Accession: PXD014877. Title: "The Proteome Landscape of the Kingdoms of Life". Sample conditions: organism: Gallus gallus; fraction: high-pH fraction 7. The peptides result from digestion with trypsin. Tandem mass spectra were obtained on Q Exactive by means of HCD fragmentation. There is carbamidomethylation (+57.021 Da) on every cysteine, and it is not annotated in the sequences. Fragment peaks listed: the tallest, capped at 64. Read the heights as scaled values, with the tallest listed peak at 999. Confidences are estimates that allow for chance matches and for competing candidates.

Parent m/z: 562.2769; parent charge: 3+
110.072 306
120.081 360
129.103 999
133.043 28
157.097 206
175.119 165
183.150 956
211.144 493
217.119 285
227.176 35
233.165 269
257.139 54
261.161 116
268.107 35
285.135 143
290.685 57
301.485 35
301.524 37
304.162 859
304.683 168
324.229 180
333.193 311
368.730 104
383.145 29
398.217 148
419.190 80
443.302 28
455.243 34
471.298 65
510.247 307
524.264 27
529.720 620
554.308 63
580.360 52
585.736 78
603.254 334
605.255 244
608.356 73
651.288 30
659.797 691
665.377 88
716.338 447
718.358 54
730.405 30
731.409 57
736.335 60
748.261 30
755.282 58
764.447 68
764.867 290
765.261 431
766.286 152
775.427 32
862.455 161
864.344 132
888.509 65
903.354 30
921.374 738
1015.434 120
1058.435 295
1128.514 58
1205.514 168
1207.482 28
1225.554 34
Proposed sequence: GVPIIFHGVCGEDER
Probability: 0.99
Mods: only the fixed ones; Molecular formula: C73H113N21O23S; Calculated monoisotopic mass: 1683.8039 Da; Explained intensity: 77%; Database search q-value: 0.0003; Source protein: Putative helicase MOV-10 (MOV10, Q5ZKD7); Protein's organism: Gallus gallus
Peaks accounted for: immonium H = 110.072, immonium F = 120.081, a2 = 129.103, immonium C(cam) = 133.043, b2 = 157.097, y1 = 175.119, internal PI-CO = 183.150, internal PI = 211.144, internal II = 227.176, internal IF-CO = 233.165, internal FH-CO = 257.139, internal IF = 261.161, internal FH = 285.135, y2 = 304.162, internal PII = 324.229, y6(2+) = 383.145, internal IFH = 398.217, y3 = 419.190, internal IFHG = 455.243, internal PIIF = 471.298, y13(3+) = 510.247, y9(2+) = 529.720, y10(2+) = 603.254, y5 = 605.255, internal PIIFH = 608.356, y11-NH3(2+) = 651.288, y11(2+) = 659.797, internal PIIFHG = 665.377, y12(2+) = 716.338, y6-NH3 = 748.261, b7 = 764.447, y13(2+) = 764.867, y8 = 921.374, y9 = 1058.435